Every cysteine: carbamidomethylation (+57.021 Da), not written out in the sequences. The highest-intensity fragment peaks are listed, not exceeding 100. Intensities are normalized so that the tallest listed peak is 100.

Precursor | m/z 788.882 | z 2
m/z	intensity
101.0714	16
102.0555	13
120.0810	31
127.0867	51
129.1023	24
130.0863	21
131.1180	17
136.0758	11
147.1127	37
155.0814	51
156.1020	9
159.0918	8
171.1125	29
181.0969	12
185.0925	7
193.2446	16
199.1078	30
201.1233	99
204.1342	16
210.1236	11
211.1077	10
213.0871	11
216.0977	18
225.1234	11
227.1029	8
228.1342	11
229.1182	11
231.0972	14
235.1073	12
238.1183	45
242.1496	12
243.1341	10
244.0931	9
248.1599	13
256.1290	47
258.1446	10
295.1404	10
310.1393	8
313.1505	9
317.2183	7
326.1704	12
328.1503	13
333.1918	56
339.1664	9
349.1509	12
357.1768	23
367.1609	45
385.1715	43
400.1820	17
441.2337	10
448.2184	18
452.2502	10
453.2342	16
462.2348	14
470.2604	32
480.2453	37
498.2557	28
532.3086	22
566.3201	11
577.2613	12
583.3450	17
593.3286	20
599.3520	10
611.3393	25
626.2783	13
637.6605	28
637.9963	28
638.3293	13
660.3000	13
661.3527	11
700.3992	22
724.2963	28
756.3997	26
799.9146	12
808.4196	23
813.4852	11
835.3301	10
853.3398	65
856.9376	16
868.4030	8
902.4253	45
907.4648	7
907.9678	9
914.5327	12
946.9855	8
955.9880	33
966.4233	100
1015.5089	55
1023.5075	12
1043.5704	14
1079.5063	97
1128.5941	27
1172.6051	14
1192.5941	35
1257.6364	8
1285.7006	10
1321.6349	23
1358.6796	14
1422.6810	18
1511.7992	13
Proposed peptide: GPTELLIEM(ox)EDWK (very strong)
Modified residues: oxidation on M9
Calculated monoisotopic mass: 1575.7491 Da
Protein: Fibrinogen beta chain (FGB, P02675)
Location: 336-348
Measured neutral mass: 1575.749 Da
Order taken from the database: G1-P2
What each peak is: 147.1127 [y1], 333.1918 [y2], 448.2184 [y3], 577.2613 [y4], 724.2963 [y5], 853.3398 [y6], 966.4233 [y7], 1079.5063 [y8], 1192.5941 [y9], 1321.6349 [y10], 1422.6810 [y11], 155.0814 [b2], 256.1290 [b3], 385.1715 [b4], 498.2557 [b5], 611.3393 [b6], 129.1023 [y1-H2O], 130.0863 [y1-NH3], 660.3000 [y5-CH4SO], 835.3301 [y6-H2O], 902.4253 [y7-CH4SO], 1015.5089 [y8-CH4SO], 1128.5941 [y9-CH4SO], 1257.6364 [y10-CH4SO], 1358.6796 [y11-CH4SO], 238.1183 [b3-H2O], 367.1609 [b4-H2O], 480.2453 [b5-H2O], 593.3286 [b6-H2O], 127.0867 [a2], 228.1342 [a3], 357.1768 [a4], 470.2604 [a5], 583.3450 [a6], 171.1125 [int(PT-CO)], 181.0969 [int(PT-H2O)], 199.1078 [int(PT)], 213.0871 [int(TE-H2O)], 225.1234 [int(EL-H2O)], 231.0972 [int(TE)], 243.1341 [int(EL)], 310.1393 [int(PTE-H2O)], 328.1503 [int(PTE)], 441.2337 [int(PTEL)], 102.0555 [imm E], 159.0918 [imm W]

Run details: Sample origin: Homo sapiens. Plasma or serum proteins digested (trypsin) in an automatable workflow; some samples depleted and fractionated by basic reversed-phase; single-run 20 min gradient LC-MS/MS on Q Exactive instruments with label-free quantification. Experimental condition: extract: depleted plasma, basic reversed-phase peptide fraction; fraction: 6. Fragmentation type: HCD.